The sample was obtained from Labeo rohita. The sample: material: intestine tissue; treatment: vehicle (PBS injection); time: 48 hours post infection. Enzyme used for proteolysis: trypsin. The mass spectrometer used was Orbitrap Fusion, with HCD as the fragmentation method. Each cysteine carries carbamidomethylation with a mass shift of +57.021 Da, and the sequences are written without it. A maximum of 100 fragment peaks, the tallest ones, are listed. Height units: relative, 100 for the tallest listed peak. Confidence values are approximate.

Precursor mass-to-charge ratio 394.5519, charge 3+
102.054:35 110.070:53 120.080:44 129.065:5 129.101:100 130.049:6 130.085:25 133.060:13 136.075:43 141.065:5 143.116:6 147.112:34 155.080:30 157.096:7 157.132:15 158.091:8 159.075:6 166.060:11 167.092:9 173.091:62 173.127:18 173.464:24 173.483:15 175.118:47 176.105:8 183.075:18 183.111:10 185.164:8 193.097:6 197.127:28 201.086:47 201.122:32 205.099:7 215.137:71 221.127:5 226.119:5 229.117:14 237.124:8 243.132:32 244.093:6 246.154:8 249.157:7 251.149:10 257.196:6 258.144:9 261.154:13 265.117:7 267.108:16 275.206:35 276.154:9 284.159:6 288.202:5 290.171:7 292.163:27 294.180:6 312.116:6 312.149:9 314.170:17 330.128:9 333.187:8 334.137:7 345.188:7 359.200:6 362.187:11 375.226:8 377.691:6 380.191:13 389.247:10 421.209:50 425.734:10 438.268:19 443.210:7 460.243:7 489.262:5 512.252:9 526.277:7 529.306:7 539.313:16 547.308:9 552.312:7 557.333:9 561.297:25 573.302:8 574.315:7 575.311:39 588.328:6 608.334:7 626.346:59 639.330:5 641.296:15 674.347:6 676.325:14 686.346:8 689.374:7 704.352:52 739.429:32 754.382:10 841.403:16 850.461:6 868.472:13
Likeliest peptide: LEAEISTYKK (very high)
Backbone bonds with an ion: 8 of 9
Annotated peaks: 147.112 = y1; 275.206 = y2; 438.268 = y3; 539.313 = y4; 626.346 = y5; 739.429 = y6; 868.472 = y7; 243.132 = b2; 314.170 = b3; 443.210 = b4; 129.101 = y1-H2O; 130.085 = y1-NH3; 257.196 = y2-H2O; 261.154 = y4-H2O++; 608.334 = y5-H2O; 850.461 = y7-H2O; 425.734 = y7-H2O++; 215.137 = a2; 312.116 = internal EAE-H2O; 330.128 = internal EAE; 102.054 = imm E; 136.075 = imm Y